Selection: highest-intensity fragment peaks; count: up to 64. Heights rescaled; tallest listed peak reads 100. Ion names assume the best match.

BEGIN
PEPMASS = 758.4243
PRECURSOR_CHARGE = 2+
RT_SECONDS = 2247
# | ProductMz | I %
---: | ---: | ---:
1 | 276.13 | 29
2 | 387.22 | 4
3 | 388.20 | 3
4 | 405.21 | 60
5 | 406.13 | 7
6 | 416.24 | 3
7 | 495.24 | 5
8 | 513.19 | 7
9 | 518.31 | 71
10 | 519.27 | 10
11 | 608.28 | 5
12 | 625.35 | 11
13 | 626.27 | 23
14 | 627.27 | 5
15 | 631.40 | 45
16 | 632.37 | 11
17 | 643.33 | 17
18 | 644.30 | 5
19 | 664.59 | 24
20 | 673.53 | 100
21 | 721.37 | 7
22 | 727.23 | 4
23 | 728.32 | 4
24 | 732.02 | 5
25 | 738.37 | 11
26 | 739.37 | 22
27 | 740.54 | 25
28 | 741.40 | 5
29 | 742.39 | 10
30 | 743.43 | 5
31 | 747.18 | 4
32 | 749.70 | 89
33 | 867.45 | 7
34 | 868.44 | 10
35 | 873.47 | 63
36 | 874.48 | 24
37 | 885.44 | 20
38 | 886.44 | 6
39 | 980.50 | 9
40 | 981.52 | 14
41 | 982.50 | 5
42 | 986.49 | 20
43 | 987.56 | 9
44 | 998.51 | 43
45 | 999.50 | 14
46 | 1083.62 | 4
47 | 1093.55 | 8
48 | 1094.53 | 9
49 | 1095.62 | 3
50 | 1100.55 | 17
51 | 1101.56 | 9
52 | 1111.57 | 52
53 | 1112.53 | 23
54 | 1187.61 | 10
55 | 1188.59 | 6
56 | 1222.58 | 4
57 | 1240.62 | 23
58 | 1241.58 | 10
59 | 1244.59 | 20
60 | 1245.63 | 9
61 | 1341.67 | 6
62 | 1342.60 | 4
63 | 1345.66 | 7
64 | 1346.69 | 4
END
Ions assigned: 673.53 y12^2+ | 749.70 prec-H2O^2+ | 518.31 y4 | 873.47 y7 | 405.21 y3 | 1111.57 b11 | 631.40 y5 | 998.51 b10 | 276.13 y2 | 874.48 y7 13C | 1240.62 b12 | 626.27 b7-NH3 | 1112.53 b11 13C | 739.37 b8-NH3 | 986.49 y8 | 1244.59 y11 | 885.44 b9 | 1100.55 y9 | 643.33 b7 | 981.52 b10-NH3 | 999.50 b10 13C | 738.37 b8-H2O | 625.35 b7-H2O | 632.37 y5 13C | 742.39 y6-H2O | 1241.58 b12 13C | 868.44 b9-NH3 | 1187.61 y10 | 519.27 y4 13C | 1245.63 y11 13C | 980.50 b10-H2O | 1101.56 y9 13C | 987.56 y8 13C | 1094.53 b11-NH3 | 1093.55 b11-H2O | 513.19 b6-NH3 | 406.13 y3 13C | 867.45 b9-H2O | 1345.66 y12 | 886.44 b9 13C | 1341.67 b13 | 1188.59 y10 13C | 627.27 b7-NH3 13C | 982.50 b10-NH3 13C | 644.30 b7 13C | 728.32 a8 | 1222.58 b12-H2O | 1342.60 b13 13C | 1346.69 y12 13C | 387.22 y3-H2O | 416.24 b5 | 1095.62 b11-NH3 13C
ID: GITGSNLLEILETR
Confidence: very strong, 99%
Chemical formula: C65H114N18O23
Theoretical neutral mass: 1514.8304 Da
Precursor mass error: +2.4 ppm
Matched intensity: 91%
Bonds covered: 11 of 13
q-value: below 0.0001
Protein's organism: Eubacterium limosum

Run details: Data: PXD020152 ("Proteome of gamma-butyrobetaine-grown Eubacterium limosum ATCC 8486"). organism=Eubacterium limosum. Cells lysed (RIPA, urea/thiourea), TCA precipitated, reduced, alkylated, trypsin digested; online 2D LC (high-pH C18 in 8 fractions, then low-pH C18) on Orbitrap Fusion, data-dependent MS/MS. Recorded for this sample: strain: ATCC 8486; genome: CP019962.1; material: cells; treatment: gamma-butyrobetaine as growth substrate; dose: 50 mM; medium: defined anaerobic low salt medium. Protease used: trypsin. Tandem mass spectra were obtained on Orbitrap Fusion. The fragment scans are low resolution (about ±0.5 m/z).